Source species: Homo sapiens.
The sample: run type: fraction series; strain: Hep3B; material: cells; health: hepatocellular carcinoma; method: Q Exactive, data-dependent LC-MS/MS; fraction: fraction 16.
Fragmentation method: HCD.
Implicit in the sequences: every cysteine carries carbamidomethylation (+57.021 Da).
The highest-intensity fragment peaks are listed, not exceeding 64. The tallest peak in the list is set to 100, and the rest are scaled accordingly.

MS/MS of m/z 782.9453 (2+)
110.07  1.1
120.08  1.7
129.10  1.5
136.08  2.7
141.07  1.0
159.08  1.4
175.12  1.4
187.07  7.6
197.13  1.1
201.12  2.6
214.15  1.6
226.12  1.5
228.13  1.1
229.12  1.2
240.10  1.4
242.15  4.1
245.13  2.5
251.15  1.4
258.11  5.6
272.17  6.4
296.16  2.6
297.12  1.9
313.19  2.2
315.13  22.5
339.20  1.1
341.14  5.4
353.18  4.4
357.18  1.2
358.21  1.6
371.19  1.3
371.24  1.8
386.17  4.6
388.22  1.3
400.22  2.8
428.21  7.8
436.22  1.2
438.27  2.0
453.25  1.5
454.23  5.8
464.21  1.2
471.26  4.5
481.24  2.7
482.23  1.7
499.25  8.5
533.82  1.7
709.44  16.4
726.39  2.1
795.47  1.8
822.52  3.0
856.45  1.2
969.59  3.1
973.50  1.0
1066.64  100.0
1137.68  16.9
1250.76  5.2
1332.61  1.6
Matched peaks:
| m/z | ion |
|---|---|
| 120.08 | immonium F |
| 159.08 | a2 |
| 175.12 | y1 |
| 187.07 | b2 |
| 197.13 | internal VP |
| 214.15 | internal QL-CO |
| 226.12 | internal PQ |
| 240.10 | internal EQ-H2O |
| 242.15 | internal QL |
| 245.13 | internal PF |
| 258.11 | internal EQ |
| 272.17 | y2 |
| 297.12 | b3-H2O |
| 313.19 | internal QLA |
| 315.13 | b3 |
| 339.20 | internal LPQ |
| 353.18 | internal EQL-H2O |
| 358.21 | internal PFL |
| 371.19 | internal EQL |
| 371.24 | y3 |
| 400.22 | a4 |
| 428.21 | b4 |
| 438.27 | internal PQLV |
| 471.26 | a5 |
| 481.24 | b5-H2O |
| 499.25 | b5 |
| 533.82 | y9++ |
| 709.44 | y6 |
| 822.52 | y7 |
| 856.45 | b8 |
| 969.59 | y8 |
| 1066.64 | y9 |
| 1137.68 | y10 |
| 1250.76 | y11 |
Peptide call: GEQLAPFLPQLVPR (prob. 0.99)
Chemical formula: C73H117N19O19; Precursor error: -0.8 ppm; Share of listed intensity explained: 84%; Bonds covered: 10 of 13; Precursor neutral mass: 1563.876 Da; Order not shown by the fragments: G1-E2, P9-L11